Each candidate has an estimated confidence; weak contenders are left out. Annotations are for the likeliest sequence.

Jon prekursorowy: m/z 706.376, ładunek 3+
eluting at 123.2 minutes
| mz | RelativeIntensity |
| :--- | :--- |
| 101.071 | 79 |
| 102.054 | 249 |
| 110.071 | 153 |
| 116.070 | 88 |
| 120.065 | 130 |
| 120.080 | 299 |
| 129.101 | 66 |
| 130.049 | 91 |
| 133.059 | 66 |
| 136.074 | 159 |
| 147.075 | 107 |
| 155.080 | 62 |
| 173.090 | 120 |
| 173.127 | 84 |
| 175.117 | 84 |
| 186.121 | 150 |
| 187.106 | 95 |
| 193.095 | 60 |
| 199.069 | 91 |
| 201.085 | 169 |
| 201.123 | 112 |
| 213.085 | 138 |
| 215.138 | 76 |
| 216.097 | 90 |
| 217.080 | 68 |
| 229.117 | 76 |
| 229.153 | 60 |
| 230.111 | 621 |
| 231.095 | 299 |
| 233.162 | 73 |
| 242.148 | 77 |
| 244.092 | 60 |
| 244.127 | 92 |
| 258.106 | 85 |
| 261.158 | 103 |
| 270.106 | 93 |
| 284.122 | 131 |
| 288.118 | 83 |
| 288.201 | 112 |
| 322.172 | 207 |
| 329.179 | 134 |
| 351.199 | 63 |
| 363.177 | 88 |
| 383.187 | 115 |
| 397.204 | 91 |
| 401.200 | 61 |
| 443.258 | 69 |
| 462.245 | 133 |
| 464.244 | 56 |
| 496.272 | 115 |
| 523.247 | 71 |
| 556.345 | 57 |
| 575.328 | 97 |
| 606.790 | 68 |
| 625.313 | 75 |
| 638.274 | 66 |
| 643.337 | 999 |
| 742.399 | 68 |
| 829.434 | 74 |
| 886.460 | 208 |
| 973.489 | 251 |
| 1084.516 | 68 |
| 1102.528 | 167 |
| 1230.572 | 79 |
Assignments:
175.12: y1 +R
288.20: y2 +L
643.34: y5 +PEE
322.17: y5^2+
742.40: y6 +V
829.43: y7 +S
886.46: y8 +G
973.49: y9 +S
1102.53: y10 +E
201.09: b2 +AE
288.12: b3 +S
401.20: b4 +I
1084.52: y10-H2O
606.79: y11-H2O^2+
270.11: b3-H2O
383.19: b4-H2O
496.27: b5-H2O
173.09: a2
173.13: int SI-CO
187.11: int SV
199.07: int ES-H2O
201.12: int SI
217.08: int ES
230.11: int QE-CO
233.16: int LF-CO
242.15: int LQ
244.13: int GSV
258.11: int QE
261.16: int LF
101.07: Q immonium
102.05: E immonium
120.08: F immonium
Sequences that fit:
1. AESILFLLQESGSVPEELR, probability 0.99
Intensity explained: 62%; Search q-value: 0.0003; Neutral mass: 2116.106 Da; Stretches of unproven order: A1-E2, L5-Q9, P15-E17

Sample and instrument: Biological source: Blautia producta ATCC 27340 = DSM 2950. The sample: strain: DSM 2950; genome: CP039126; material: cells; time: exponential phase; medium: YCFA; extract: low-molecular-weight fraction, basic depletion (ACN/TEAB). The protease here was trypsin. These are HCD spectra.